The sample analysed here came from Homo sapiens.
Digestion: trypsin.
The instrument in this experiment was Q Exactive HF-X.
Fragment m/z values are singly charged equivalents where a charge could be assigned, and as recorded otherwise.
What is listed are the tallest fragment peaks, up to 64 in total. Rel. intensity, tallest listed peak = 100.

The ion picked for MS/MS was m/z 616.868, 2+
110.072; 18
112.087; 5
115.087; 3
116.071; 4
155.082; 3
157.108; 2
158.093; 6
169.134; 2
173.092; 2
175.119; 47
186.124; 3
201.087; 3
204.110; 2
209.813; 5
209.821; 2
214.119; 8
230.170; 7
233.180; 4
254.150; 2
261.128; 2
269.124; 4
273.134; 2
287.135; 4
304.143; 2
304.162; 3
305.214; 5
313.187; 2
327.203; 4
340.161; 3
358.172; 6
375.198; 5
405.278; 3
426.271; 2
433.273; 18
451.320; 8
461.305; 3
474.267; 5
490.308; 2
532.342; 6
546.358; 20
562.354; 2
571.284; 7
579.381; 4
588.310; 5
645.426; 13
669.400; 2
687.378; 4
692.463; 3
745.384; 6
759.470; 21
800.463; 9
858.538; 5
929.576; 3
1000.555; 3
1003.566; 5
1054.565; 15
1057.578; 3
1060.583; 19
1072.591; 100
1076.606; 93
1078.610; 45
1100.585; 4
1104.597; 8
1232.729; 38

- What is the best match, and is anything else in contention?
  1. [TMTpro]-QLVNVAER - 0.99

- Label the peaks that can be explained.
  immonium R-NH3 112.087
y1-H2O+ 157.108
y1-NH3+ 158.093
y1+ 175.119
y2-NH3+ 287.135
y2+ 304.162
tag ion 305.214
internal VNV 313.187
internal LVN 327.203
y3-NH3+ 358.172
y3+ 375.198
a1+ 405.278
internal LVNV 426.271
b1+ 433.273
y4+ 474.267
b2+ 546.358
y5-NH3+ 571.284
y5+ 588.310
b3+ 645.426
y6+ 687.378
b4+ 759.470
y7+ 800.463
b5+ 858.538
b6+ 929.576
p+ 1232.729

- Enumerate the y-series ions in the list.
  y1, y2, y3, y4, y5, y6 and y7.

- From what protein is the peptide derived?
  Collagen alpha-6(VI) chain (COL6A6, A6NMZ7), residues 1374 to 1381.

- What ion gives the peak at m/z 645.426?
  m/z 645.426 is identified as b3+, representing the first 3 residues (QLV), charge 1+.